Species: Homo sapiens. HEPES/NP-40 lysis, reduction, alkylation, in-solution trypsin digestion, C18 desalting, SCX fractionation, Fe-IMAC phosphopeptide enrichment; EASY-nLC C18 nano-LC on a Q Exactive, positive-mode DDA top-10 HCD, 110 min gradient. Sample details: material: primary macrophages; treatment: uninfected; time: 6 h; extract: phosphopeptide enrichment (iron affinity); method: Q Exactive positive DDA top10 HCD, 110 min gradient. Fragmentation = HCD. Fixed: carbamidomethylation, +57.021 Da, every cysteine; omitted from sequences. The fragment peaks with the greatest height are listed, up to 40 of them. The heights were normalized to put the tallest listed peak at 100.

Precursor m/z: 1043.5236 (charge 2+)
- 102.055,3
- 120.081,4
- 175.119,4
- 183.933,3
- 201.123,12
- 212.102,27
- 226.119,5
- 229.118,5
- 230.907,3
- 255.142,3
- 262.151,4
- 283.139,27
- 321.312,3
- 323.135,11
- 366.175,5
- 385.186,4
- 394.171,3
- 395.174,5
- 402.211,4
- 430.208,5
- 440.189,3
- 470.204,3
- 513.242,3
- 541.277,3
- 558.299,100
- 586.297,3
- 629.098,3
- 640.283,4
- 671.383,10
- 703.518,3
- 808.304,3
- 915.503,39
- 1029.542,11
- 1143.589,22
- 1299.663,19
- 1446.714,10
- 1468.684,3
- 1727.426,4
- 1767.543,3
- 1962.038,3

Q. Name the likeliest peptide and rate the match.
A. VEEPNAFGVNNPFLPQASR
Conf.: very strong, 99%

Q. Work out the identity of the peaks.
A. 175.12 (y1) | 262.15 (y2) | 558.30 (y5) | 671.38 (y6) | 915.50 (y8) | 1029.54 (y9) | 1143.59 (y10) | 229.12 (b2) | 541.28 (y5-NH3) | 201.12 (a2) | 212.10 (int PN) | 226.12 (int PQ) | 283.14 (int PNA) | 430.21 (int PNAF) | 586.30 (int PNAFGV) | 102.06 (E immonium) | 120.08 (F immonium)

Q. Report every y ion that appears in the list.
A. y1, y2, y5, y6, y8, y9 and y10.